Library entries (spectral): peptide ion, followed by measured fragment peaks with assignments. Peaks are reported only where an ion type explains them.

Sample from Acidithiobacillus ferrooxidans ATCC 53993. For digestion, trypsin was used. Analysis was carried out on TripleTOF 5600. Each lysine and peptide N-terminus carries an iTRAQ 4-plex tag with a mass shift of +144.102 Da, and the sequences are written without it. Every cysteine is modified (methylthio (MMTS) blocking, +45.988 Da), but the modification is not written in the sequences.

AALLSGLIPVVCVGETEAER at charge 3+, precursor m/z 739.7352
mass 1334.598 | intensity 72 | ion y(12)
mass 1138.482 | intensity 57 | ion y(10)
mass 1039.419 | intensity 61 | ion y(9)
mass 890.419 | intensity 32 | ion y(8)
mass 883.574 | intensity 28 | ion b(8)
mass 791.354 | intensity 50 | ion y(7)
mass 770.486 | intensity 81 | ion b(7)
mass 742.492 | intensity 39 | ion a(7)
mass 657.403 | intensity 100 | ion b(6)
mass 639.401 | intensity 72 | ion b(6)-H2O
mass 605.298 | intensity 26 | ion y(5)
mass 600.383 | intensity 27 | ion b(5)
mass 582.369 | intensity 24 | ion b(5)-H2O
mass 513.356 | intensity 52 | ion b(4)
mass 400.265 | intensity 90 | ion b(3)
mass 375.193 | intensity 22 | ion y(3)
mass 372.278 | intensity 50 | ion a(3)
mass 287.189 | intensity 38 | ion b(2)
mass 197.126 | intensity 21 | ion PV internal
mass 175.120 | intensity 21 | ion y(1)
mass 169.132 | intensity 23 | ion PV-CO internal
mass 145.109 | intensity 15 | ion tag ion
Confidence: 99%

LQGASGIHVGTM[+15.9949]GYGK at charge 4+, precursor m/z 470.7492
mass 1147.613 | intensity 23 | ion b(11)-H2O
mass 908.517 | intensity 27 | ion b(8)
mass 771.452 | intensity 54 | ion b(7)
mass 743.458 | intensity 12 | ion a(7)
mass 658.369 | intensity 75 | ion b(6)
mass 640.346 | intensity 28 | ion b(6)-H2O
mass 601.344 | intensity 15 | ion b(5)
mass 583.329 | intensity 17 | ion b(11)(2+)
mass 568.320 | intensity 37 | ion y(4)
mass 514.302 | intensity 19 | ion b(4)
mass 511.299 | intensity 13 | ion y(3)
mass 443.274 | intensity 32 | ion b(3)
mass 426.247 | intensity 12 | ion b(3)-NH3
mass 386.250 | intensity 11 | ion b(2)
mass 348.237 | intensity 100 | ion y(2)
mass 291.216 | intensity 66 | ion y(1)
mass 258.189 | intensity 17 | ion b(1)
mass 136.077 | intensity 69 | ion Imm-Y
mass 110.072 | intensity 77 | ion Imm-H
Confidence: 99%

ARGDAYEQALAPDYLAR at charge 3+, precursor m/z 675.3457
mass 1106.542 | intensity 26 | ion b(9)
mass 1078.542 | intensity 30 | ion a(9)
mass 1035.489 | intensity 60 | ion b(8)
mass 989.533 | intensity 16 | ion y(9)
mass 925.446 | intensity 18 | ion b(16)(2+)
mass 918.513 | intensity 56 | ion y(8)
mass 907.454 | intensity 69 | ion b(7)
mass 879.438 | intensity 34 | ion a(7)
mass 805.423 | intensity 41 | ion y(7)
mass 778.388 | intensity 26 | ion b(6)
mass 761.375 | intensity 21 | ion b(6)-NH3
mass 734.379 | intensity 100 | ion y(6)
mass 637.336 | intensity 35 | ion y(5)
mass 615.343 | intensity 29 | ion b(5)
mass 544.290 | intensity 40 | ion b(4)
mass 527.269 | intensity 32 | ion b(4)-NH3
mass 522.302 | intensity 44 | ion y(4)
mass 175.120 | intensity 32 | ion y(1)
Confidence: 99%

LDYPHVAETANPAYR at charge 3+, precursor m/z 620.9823
mass 1091.553 | intensity 32 | ion y(10)
mass 992.476 | intensity 100 | ion y(9)
mass 792.413 | intensity 31 | ion y(7)
mass 770.397 | intensity 33 | ion b(5)
mass 691.340 | intensity 25 | ion y(6)
mass 536.286 | intensity 100 | ion b(3)
mass 508.279 | intensity 27 | ion a(3)
mass 489.254 | intensity 27 | ion y(4)-NH3
mass 435.236 | intensity 18 | ion b(6)(2+)
mass 385.702 | intensity 43 | ion b(5)(2+)
mass 373.223 | intensity 56 | ion b(2)
mass 175.116 | intensity 36 | ion y(1)
mass 158.092 | intensity 23 | ion y(1)-NH3
mass 110.073 | intensity 52 | ion Imm-H
Confidence: 99%

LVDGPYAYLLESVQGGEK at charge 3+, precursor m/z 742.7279
mass 1136.594 | intensity 16 | ion b(9)
mass 1090.585 | intensity 15 | ion y(9)
mass 1023.521 | intensity 52 | ion b(8)
mass 977.501 | intensity 16 | ion y(8)
mass 959.497 | intensity 11 | ion y(8)-H2O
mass 860.457 | intensity 100 | ion b(7)
mass 848.454 | intensity 24 | ion y(7)
mass 842.439 | intensity 4 | ion b(7)-H2O
mass 832.463 | intensity 17 | ion a(7)
mass 789.424 | intensity 53 | ion b(6)
mass 761.428 | intensity 34 | ion y(6)
mass 662.349 | intensity 26 | ion y(5)
mass 645.336 | intensity 40 | ion y(5)-NH3
mass 644.343 | intensity 8 | ion y(5)-H2O
mass 626.364 | intensity 12 | ion b(5)
mass 534.297 | intensity 54 | ion y(4)
mass 529.307 | intensity 42 | ion b(4)
mass 516.288 | intensity 6 | ion y(4)-H2O
mass 477.274 | intensity 16 | ion y(3)
mass 472.284 | intensity 37 | ion b(3)
mass 420.251 | intensity 10 | ion y(2)
mass 402.244 | intensity 9 | ion y(2)-H2O
mass 357.264 | intensity 6 | ion b(2)
mass 291.212 | intensity 34 | ion y(1)
mass 258.192 | intensity 10 | ion b(1)
mass 243.135 | intensity 7 | ion LE internal
mass 145.108 | intensity 15 | ion tag ion
mass 136.075 | intensity 26 | ion Imm-Y
Confidence: 99%